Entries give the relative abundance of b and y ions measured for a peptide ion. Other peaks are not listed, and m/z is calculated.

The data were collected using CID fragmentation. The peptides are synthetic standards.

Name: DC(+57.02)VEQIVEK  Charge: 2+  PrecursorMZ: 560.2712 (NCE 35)
276.065 48 b2
375.133 33 b3
422.742 1 y7^2
488.308 15 y4
502.758 17 y8^2
504.176 13 b4
616.366 23 y5
632.234 6 b5
745.319 100 b6
844.387 98 b7
973.430 14 b8

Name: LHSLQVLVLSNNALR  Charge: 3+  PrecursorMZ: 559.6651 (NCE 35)
175.119 6 y1
251.150 4 b2
288.203 10 y2
337.683 3 y6^2
338.182 1 b3
339.700 4 b6^2
359.240 7 y3
394.225 22 y7^2
396.242 20 b7^2
443.759 9 y8^2
445.777 100 b8^2
473.283 9 y4
500.301 4 y9^2
502.319 68 b9^2
545.835 39 b10^2
549.835 20 y10^2
579.325 10 b5
587.326 29 y5
602.856 4 b11^2
659.878 12 b12^2
674.358 74 y6
678.393 9 b6
695.396 25 b13^2
713.922 6 y13^2
751.938 33 b14^2
787.442 35 y7
791.477 20 b7
886.510 10 y8
890.546 30 b8
1003.630 4 b9

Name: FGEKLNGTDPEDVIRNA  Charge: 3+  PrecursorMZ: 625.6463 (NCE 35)
204.098 2 y2
205.097 1 b2
334.140 2 b3
360.199 10 y3
424.219 2 b8^2
457.241 100 y8^2
462.235 3 b4
473.283 31 y4
481.733 20 b9^2
514.754 10 y9^2
530.259 4 b10^2
565.278 3 y10^2
572.352 19 y5
575.319 8 b5
593.789 7 y11^2
594.780 24 b11^2
650.810 1 y12^2
652.294 17 b12^2
687.378 21 y6
689.362 5 b6
701.828 32 b13^2
707.352 5 y13^2
746.383 6 b7
758.370 18 b14^2
771.400 4 y14^2
816.421 6 y7
835.921 27 y15^2
847.431 8 b8
864.432 6 y16^2
893.442 17 b16^2
913.474 15 y8
962.458 41 b9
1028.501 2 y9

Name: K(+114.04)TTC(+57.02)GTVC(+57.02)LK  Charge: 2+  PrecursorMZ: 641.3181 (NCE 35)
260.197 7 y2
344.193 22 b2
420.228 32 y3
445.241 9 b3
511.723 2 b8^2
519.296 16 y4
520.249 7 y9^2
568.265 3 b9^2
605.271 15 b4
620.344 8 y5
662.293 1 b5
677.365 26 y6
763.340 4 b6
837.396 40 y7
862.409 18 b7
938.443 100 y8
1022.439 12 b8
1039.491 13 y9
1135.523 19 b9

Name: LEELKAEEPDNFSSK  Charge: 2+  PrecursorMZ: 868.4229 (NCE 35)
243.134 1 b2
321.177 6 y3
372.177 18 b3
468.245 5 y4
485.261 14 b4
582.288 24 y5
613.356 7 b5
626.296 13 y11^2
682.838 14 y12^2
684.393 20 b6
697.315 3 y6
708.338 1 b12^2
747.360 17 y13^2
794.368 81 y7
795.370 25 b14^2
811.881 4 y14^2
813.435 21 b7
923.411 30 y8
942.478 39 b8
1039.531 1 b9
1052.453 41 y9
1123.490 100 y10
1154.558 18 b10
1251.585 24 y11
1268.600 3 b11
1364.669 4 y12
1415.669 5 b12
1493.712 2 y13
1502.701 3 b13
1589.733 2 b14

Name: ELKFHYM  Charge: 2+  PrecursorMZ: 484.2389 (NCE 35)
313.122 80 y2
409.713 100 b6^2
419.718 60 y6^2
597.249 20 y4
655.356 40 b5
725.344 20 y5
818.420 40 b6

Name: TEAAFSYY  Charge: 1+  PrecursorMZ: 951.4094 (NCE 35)
302.135 5 b3
345.145 5 y2
373.172 5 b4
432.177 1 y3
520.240 19 b5
579.245 18 y4
607.272 25 b6
650.282 6 y5
721.319 14 y6
770.336 100 b7

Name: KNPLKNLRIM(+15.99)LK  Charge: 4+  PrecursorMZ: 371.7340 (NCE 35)
130.602 2 y2^2
147.113 3 y1
226.144 12 y5^3
227.145 3 b4^2
243.145 1 b2
260.197 3 y2
291.192 3 b5^2
301.853 3 y7^3
338.712 4 y5^2
340.198 2 b3
344.551 5 y8^3
348.214 61 b6^2
359.901 1 b9^3
382.246 5 y9^3
395.254 11 y6^2
408.913 4 b10^3
414.597 62 y10^3
452.276 43 y7^2
453.282 100 b4
516.323 32 y8^2
520.316 22 y4
572.865 3 y9^2
612.866 2 b10^2
621.392 2 y10^2